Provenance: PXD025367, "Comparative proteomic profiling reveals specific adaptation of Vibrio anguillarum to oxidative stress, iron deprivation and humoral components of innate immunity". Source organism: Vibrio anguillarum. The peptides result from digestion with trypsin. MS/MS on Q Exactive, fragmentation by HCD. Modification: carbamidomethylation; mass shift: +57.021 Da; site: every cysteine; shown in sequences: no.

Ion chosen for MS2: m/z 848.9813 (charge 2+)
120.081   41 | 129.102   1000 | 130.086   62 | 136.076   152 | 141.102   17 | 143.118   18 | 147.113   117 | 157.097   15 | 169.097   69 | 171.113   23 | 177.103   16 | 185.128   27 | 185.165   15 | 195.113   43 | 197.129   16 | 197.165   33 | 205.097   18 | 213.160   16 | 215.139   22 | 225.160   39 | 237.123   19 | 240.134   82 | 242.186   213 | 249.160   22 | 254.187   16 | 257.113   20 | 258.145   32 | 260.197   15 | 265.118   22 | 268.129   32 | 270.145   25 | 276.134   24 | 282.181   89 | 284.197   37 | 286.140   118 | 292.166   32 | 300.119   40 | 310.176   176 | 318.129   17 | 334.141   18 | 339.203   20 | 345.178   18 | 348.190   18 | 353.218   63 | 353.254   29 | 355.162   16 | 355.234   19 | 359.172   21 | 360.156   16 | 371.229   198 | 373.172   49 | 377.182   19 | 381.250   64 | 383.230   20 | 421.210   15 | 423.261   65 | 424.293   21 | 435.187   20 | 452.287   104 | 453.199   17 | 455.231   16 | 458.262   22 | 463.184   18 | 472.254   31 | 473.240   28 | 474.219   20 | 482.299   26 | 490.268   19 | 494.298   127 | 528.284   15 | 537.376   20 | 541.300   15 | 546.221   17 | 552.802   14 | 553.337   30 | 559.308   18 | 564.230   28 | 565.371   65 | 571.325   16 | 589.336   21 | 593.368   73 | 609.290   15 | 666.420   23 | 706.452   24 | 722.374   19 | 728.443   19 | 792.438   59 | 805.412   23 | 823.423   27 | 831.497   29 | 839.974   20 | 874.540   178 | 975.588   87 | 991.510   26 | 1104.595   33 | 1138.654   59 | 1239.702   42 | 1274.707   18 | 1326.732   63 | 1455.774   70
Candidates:
- LKESTYTPAIVALYK	near certain, 99%
Elemental formula: C80H129N17O23
Error: +2.0 ppm
Bond coverage: 13 of 14
Measured neutral mass: 1695.948 Da
Order taken from the database: P8-A9
Ion assignments: y(1) 147.113 | y(2) 310.176 | y(3) 423.261 | y(4) 494.298 | y(5) 593.368 | y(6) 706.452 | y(8) 874.540 | y(9) 975.588 | y(10) 1138.654 | y(11) 1239.702 | y(12) 1326.732 | y(13) 1455.774 | y(14) 2+ 792.438 | b(2) 242.186 | b(3) 371.229 | b(4) 458.262 | b(5) 559.308 | b(6) 722.374 | b(7) 823.423 | b(9) 991.510 | b(10) 1104.595 | b(10) 2+ 552.802 | b(12) 1274.707 | y(1)-H2O 129.102 | y(1)-NH3 130.086 | y(2)-H2O 292.166 | b(2)-NH3 225.160 | b(3)-H2O 353.218 | b(5)-H2O 541.300 | b(7)-H2O 805.412 | parent-H2O 2+ 839.974 | int. PA-CO 141.102 | int. VA-CO 143.118 | int. PA 169.097 | int. VA 171.113 | int. AI 185.128 | int. IV-CO 185.165 | int. IV 213.160 | int. TY-CO 237.123 | int. KE-H2O 240.134 | int. KE 258.145 | int. TY 265.118 | int. TPA 270.145 | int. PAI 282.181 | int. AIV 284.197 | int. EST-H2O 300.119 | int. EST 318.129 | int. KES 345.178 | int. ALY 348.190 | int. AIVA 355.234 | int. PAIV 381.250 | int. TPAI 383.230 | int. PAIVA 452.287 | int. STYT 453.199 | int. PAIVAL 565.371 | imm Y 136.076